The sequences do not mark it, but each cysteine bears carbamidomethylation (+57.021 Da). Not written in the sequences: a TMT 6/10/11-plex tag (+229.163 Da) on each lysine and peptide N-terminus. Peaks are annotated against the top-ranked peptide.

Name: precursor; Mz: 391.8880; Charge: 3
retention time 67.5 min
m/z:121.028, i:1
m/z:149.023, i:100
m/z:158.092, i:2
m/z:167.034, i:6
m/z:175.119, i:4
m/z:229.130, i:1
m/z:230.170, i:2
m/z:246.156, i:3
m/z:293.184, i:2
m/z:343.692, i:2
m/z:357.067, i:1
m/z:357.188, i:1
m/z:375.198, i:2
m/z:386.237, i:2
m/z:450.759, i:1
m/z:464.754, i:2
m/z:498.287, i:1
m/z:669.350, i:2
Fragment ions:
  175.119 y1
  246.156 y2
  375.198 y3
  343.692 b4 2+
  464.754 b6 2+
  158.092 y1-NH3
  229.130 y2-NH3
  357.188 y3-H2O
  498.287 b2-NH3
  669.350 b4-NH3
  230.170 cleaved tag
Peptide matches:
- RENGLEAR: fairly confident
PTMs: only the fixed ones
Theoretical neutral mass: 1172.6465 Da
Bonds covered: 4 of 7
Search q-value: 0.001
Precursor neutral mass: 1172.642 Da
Order taken from the database: R1-G4

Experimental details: Species: Homo sapiens. Sample conditions: material: lung tissue; clinical group: never-smoker lung adenocarcinoma without EGFR or ALK alteration; extract: tryptic peptides, high-pH reversed-phase fraction, global proteome; fraction: 11. The proteins underwent trypsin digestion. The spectra come from Q Exactive, and fragmentation was by HCD.